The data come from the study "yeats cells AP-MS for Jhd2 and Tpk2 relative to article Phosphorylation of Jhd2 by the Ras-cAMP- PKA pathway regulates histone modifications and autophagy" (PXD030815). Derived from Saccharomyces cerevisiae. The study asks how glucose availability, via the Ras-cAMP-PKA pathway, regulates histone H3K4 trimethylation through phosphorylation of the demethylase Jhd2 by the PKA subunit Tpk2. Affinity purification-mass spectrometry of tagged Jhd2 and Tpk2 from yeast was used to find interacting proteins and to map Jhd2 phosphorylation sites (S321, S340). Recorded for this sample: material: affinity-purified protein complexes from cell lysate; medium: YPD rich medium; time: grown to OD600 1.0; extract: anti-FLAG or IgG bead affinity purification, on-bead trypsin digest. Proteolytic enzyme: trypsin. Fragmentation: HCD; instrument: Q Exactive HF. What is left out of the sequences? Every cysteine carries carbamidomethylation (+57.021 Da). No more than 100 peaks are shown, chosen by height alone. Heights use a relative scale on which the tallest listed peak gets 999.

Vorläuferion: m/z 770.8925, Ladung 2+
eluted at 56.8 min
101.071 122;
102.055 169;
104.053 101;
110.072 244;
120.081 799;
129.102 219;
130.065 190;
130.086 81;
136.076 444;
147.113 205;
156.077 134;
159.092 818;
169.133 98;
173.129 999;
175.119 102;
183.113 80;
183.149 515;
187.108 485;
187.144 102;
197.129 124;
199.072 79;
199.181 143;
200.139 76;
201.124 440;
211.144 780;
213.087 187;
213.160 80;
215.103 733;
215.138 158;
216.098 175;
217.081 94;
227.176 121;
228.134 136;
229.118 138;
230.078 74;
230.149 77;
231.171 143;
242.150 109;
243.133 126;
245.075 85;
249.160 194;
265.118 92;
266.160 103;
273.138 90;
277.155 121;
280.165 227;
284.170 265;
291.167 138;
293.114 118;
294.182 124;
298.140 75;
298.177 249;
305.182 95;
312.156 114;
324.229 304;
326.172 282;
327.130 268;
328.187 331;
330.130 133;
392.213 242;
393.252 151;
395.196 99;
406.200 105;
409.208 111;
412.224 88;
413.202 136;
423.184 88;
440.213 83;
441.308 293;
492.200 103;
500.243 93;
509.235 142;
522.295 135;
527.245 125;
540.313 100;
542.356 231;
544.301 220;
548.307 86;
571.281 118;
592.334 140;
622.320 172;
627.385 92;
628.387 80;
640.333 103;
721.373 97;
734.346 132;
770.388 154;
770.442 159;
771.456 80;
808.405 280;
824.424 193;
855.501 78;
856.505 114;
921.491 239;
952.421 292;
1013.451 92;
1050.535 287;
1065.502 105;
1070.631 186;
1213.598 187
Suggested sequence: DVLYELSESITSGK
Confidence: very strong
PTMs: none
Chemical formula: C67H109N15O26
Calculated monoisotopic mass: 1539.7668 Da
Cleavages seen: 10 of 13
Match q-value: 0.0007
Protein's organism: Saccharomyces cerevisiae
Fragment assignments: immonium E at 102.055, y(1)-H2O at 129.102, y(1)-NH3 at 130.086, immonium Y at 136.076, y(1) at 147.113, a(2) at 187.108, b(2) at 215.103, y(3) at 291.167, b(3) at 328.187, y(4) at 392.213, int LYE at 406.200, y(6) at 592.334, y(7) at 721.373, y(8) at 808.405, y(9) at 921.491, y(10) at 1050.535, y(11) at 1213.598